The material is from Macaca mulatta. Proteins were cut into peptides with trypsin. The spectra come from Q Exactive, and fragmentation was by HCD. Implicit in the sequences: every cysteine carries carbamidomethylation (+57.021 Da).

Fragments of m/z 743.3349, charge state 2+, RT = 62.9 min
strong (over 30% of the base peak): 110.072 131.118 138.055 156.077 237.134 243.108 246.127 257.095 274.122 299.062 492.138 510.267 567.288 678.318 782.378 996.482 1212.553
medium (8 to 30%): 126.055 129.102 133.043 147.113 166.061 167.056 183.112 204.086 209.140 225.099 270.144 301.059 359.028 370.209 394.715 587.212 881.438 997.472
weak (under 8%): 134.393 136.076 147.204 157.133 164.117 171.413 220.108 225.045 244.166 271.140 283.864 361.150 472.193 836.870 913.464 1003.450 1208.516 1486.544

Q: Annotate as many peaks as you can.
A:
imm H 110.072
imm C(cam) 133.043
y1 156.077
y2-H2O 225.099
y2 243.108
a2 246.127
b2 274.122
b3 361.150
int(CSED) 492.138
y5 510.267
y6 567.288
b5-H2O 587.212
y7-NH3 678.318
y8 782.378
y9 881.438
y10 996.482
y12 1212.553

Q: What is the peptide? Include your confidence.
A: LCSEDVSQGPGLSH
ID confidence: high

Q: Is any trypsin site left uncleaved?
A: Count: 0.

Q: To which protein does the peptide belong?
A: Neurexin-3 (NRXN3, F6SYF6), residues 233 to 246.

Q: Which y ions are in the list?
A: y1, y2, y5, y6, y8, y9, y10 and y12.